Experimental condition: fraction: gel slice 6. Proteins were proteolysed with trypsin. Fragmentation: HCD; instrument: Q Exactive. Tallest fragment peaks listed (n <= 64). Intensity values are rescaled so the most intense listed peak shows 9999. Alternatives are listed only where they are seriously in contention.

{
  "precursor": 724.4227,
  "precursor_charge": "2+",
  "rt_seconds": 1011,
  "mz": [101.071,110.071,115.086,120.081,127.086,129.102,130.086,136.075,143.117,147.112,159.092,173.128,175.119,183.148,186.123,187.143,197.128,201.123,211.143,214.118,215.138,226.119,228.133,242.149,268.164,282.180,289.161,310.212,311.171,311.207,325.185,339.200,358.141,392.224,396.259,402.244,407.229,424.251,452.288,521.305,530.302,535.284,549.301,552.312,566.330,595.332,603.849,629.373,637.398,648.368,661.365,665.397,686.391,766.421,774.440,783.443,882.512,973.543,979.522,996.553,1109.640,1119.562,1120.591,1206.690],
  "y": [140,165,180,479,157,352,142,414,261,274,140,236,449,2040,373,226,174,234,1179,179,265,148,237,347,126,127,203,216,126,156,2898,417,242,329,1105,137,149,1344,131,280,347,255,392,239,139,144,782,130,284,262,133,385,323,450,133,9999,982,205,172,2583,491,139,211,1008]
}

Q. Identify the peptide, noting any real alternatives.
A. AGLPINVPGVQLNR (prob. 0.99)

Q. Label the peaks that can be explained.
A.
175.12 y1
289.16 y2
402.24 y3
530.30 y4
629.37 y5
686.39 y6
783.44 y7
392.22 y7++
882.51 y8
996.55 y9
1109.64 y10
1206.69 y11
603.85 y11++
242.15 b3
339.20 b4
452.29 b5
566.33 b6
665.40 b7
766.42 y7-NH3
979.52 y9-NH3
595.33 y11-NH3++
549.30 b6-NH3
648.37 b7-NH3
101.07 a2
311.21 a4
637.40 a7
183.15 int(LP-CO)
186.12 int(NV-CO)
197.13 int(VP)
211.14 int(LP)
214.12 int(NV)
228.13 int(IN)
268.16 int(GLP)
311.17 int(NVP)
325.19 int(PIN)
424.25 int(PINV)
521.31 int(PINVP)

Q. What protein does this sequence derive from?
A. Acetyl-CoA C-acyltransferase (DDB_G0269588, Q55DN6, Dictyostelium discoideum), residues 82 to 95.

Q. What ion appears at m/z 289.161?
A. The m/z 289.161 peak is y2, meaning the last 2 residues (NR), charge 1+.

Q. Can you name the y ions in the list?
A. y1, y2, y3, y4, y5, y6, y7, y8, y9, y10 and y11.